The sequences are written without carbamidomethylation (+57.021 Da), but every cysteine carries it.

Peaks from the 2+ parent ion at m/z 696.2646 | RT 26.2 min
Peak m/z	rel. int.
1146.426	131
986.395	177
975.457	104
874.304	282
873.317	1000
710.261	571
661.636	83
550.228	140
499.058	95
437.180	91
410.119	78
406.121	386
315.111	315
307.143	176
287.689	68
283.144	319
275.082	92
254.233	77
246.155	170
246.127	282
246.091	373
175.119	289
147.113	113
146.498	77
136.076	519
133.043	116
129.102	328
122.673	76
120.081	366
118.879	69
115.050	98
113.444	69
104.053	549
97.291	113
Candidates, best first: {"MNCIYCDQCK": "very high"}
Mods: only the fixed ones | Chemical formula: C54H86N16O19S4 | Monoisotopic mass: 1390.5138 Da | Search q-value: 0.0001 | Order not fixed by the main ion series: M1-N2, D7-Q8
Annotated peaks: 104.053 Imm-M; 129.102 y(1)-H2O; 133.043 Imm-C(cam); 136.076 Imm-Y; 147.113 y(1); 246.091 b(2); 275.082 internal NC; 307.143 y(2); 406.121 b(3); 550.228 y(4); 710.261 y(5); 873.317 y(6); 986.395 y(7); 1146.426 y(8)

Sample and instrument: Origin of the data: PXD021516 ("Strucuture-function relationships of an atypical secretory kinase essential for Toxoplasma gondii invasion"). Organism: Toxoplasma gondii GT1. Toxoplasma gondii tachyzoites with the rhoptry kinase RON13 knocked down were compared with parental parasites. RON4 was immunoprecipitated and analysed by mass spectrometry to study the RON complex. The study aims to show how RON13 affects phosphorylation and invasion. Proteins were cut into peptides with trypsin. MS used: Q Exactive Plus.